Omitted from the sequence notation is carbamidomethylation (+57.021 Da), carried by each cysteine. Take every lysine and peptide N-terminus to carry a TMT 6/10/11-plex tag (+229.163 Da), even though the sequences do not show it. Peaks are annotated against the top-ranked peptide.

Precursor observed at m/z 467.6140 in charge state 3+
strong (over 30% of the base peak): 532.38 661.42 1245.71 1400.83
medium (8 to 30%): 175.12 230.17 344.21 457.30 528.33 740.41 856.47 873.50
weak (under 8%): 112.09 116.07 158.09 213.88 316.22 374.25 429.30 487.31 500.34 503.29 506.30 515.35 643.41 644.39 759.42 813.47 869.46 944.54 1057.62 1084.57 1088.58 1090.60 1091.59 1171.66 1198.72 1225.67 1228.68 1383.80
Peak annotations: 175.12 is y1+ | 532.38 is y2+ | 661.42 is y3+ | 873.50 is y5+ | 944.54 is y6+ | 1057.62 is y7+ | 344.21 is b1+ | 457.30 is b2+ | 528.33 is b3+ | 740.41 is b5+ | 869.46 is b6+ | 158.09 is y1-NH3+ | 515.35 is y2-NH3+ | 643.41 is y3-H2O+ | 644.39 is y3-NH3+ | 759.42 is y4-NH3+ | 856.47 is y5-NH3+ | 316.22 is a1+ | 429.30 is a2+ | 500.34 is a3+ | 1400.83 is parent+ | 487.31 is int EK | 112.09 is Imm-R-NH3 | 230.17 is whole tag
Top candidate: NLAPDEKR, high, 99%
PTMs: only the fixed ones
Theoretical neutral mass: 1399.8189 Da
Backbone bonds with an ion: 6 of 7
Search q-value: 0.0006
From protein: Luc7-like protein 3 (LUC7L3, O95232)
Protein's organism: Homo sapiens

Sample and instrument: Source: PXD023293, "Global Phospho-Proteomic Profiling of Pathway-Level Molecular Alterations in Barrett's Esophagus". The sample analysed here came from Homo sapiens. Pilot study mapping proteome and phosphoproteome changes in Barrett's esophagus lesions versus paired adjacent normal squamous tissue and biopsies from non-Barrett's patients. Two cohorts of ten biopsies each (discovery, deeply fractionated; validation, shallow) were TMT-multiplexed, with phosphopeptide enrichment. The sample: material: esophageal biopsy; multiplexed: Barrett's esophagus, paired adjacent normal and non-Barrett's control biopsies. The protein sample was treated with trypsin for digestion. Instrument: Q Exactive HF-X. Where isotope peaks gave a fragment's charge, it was converted to its singly charged m/z.